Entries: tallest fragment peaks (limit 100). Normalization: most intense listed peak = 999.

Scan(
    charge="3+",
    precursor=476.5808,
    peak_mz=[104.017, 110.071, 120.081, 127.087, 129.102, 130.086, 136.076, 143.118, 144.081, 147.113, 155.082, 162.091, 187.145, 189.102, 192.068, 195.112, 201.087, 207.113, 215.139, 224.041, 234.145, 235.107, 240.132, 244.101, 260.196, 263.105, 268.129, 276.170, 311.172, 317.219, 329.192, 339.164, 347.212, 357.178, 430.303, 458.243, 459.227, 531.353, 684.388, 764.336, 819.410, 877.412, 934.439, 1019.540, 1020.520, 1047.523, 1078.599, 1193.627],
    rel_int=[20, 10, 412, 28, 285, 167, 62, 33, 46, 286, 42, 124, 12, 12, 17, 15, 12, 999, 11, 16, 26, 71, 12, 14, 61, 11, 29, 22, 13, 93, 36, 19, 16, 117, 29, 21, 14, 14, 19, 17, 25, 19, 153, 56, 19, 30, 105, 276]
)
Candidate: SFDGRGNYTLGIK
Confidence: 99%
PTMs: none
Theoretical neutral mass: 1426.7205 Da
Order taken from the database: S1-F2, G4-Y8
Assigned peaks: 120.08 immonium F | 129.10 y1-H2O | 130.09 y1-NH3 | 136.08 immonium Y | 147.11 y1 | 187.15 internal TL-CO | 207.11 a2 | 215.14 internal TL | 235.11 b2 | 260.20 y2 | 263.11 internal FD | 317.22 y3 | 430.30 y4 | 531.35 y5 | 1078.60 y10 | 1193.63 y11

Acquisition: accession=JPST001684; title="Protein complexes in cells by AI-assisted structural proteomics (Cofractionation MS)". The sample material stems from Bacillus subtilis subsp. subtilis str. 168. Recorded for this sample: strain: 168. The proteins had been digested by trypsin. The spectra were recorded on Q Exactive.